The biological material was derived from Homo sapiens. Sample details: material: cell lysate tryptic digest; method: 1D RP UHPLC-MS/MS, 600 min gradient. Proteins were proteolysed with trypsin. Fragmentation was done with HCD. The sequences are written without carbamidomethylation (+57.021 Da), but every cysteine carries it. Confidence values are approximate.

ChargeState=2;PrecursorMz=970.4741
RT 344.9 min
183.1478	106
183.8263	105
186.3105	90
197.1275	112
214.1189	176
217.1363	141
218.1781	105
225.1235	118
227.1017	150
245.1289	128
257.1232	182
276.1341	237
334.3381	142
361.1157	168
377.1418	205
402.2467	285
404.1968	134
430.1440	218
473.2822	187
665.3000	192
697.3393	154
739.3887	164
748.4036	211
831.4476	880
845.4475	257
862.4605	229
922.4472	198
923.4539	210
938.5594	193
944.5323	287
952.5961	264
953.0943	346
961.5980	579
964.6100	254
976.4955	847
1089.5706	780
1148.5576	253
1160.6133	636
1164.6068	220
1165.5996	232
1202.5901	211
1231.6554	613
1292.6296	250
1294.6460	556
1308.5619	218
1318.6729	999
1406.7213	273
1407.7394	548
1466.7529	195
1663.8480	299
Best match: LMN(+0.98)DFSAALNNFQAVQR
ID confidence: 90%
Other possibilities: LMNDFSAALNNFQAVQR picked at isotope +1 (10%)
A deamidated peptide is hard to tell from a heavier isotope of the unmodified one.
Monoisotopic mass: 1938.9258 Da | Error: +4.0 ppm | Explained intensity: 35%
Peak identities (best match): 402.25: y3; 473.28: y4; 748.40: y6; 862.46: y7; 976.50: y8; 1089.57: y9; 1160.61: y10; 1231.66: y11; 1318.67: y12; 245.13: b2; 217.14: a2